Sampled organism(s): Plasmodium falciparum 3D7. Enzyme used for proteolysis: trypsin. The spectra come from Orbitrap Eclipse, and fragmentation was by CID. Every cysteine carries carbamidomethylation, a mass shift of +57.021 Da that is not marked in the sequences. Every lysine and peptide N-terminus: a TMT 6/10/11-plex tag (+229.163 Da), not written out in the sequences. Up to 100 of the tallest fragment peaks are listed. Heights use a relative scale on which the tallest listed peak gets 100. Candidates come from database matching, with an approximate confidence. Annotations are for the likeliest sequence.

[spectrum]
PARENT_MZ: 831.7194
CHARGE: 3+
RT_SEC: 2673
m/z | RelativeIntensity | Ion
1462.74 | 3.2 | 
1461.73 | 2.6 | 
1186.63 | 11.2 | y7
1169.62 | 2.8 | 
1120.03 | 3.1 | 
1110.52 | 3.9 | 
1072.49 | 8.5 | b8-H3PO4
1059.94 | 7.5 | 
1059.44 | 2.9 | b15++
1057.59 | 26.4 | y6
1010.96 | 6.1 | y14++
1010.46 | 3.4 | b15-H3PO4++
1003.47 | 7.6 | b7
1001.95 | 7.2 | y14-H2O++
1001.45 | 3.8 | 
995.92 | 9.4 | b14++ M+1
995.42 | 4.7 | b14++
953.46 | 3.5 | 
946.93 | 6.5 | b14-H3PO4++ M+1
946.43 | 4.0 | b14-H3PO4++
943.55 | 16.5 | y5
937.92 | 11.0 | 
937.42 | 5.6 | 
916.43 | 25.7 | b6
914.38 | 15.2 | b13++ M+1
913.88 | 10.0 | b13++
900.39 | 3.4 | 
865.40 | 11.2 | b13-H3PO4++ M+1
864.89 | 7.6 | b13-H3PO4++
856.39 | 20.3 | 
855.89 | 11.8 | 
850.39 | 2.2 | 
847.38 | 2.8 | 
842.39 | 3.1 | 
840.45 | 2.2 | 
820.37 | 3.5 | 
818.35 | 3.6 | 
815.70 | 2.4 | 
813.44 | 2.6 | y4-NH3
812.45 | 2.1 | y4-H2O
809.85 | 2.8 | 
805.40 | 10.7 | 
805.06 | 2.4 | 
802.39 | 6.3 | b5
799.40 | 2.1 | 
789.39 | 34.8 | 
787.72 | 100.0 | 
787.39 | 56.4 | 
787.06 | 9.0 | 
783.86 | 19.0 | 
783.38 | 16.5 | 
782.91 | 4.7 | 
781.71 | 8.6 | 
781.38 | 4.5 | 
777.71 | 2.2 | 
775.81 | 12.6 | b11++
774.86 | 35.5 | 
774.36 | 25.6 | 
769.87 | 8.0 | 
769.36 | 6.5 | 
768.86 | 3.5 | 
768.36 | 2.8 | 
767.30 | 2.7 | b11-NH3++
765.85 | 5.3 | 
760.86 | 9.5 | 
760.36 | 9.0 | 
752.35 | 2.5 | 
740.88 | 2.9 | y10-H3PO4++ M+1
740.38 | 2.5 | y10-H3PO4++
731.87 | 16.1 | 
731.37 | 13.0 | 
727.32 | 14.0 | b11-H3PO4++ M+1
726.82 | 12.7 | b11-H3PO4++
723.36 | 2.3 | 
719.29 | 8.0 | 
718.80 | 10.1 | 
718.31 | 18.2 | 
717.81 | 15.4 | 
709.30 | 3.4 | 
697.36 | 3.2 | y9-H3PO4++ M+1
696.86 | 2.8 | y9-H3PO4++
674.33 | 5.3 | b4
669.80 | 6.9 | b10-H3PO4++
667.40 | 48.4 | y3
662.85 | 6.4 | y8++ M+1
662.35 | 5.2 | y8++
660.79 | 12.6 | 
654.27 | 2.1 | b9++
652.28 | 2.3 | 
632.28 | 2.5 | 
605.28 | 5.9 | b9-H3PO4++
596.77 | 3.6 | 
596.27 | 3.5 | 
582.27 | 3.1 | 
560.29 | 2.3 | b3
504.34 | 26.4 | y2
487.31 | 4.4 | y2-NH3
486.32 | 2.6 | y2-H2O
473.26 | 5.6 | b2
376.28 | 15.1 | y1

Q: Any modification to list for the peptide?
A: Yes, the following: phosphorylation on S8.

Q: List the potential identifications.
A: NESNQNSS(+79.97)HENIYYQK
Match probability: 98%
Next best: -

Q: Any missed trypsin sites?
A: None were missed.

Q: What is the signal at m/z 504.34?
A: The ion observed at m/z 504.34 is y2. It represents the last 2 residues (QK), charge 1+.

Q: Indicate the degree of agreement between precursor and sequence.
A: The calculated m/z comes out at 831.7198, for an error of -0.4 ppm.

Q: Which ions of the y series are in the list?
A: y1, y2, y3, y5, y6, y7, y8 and y14.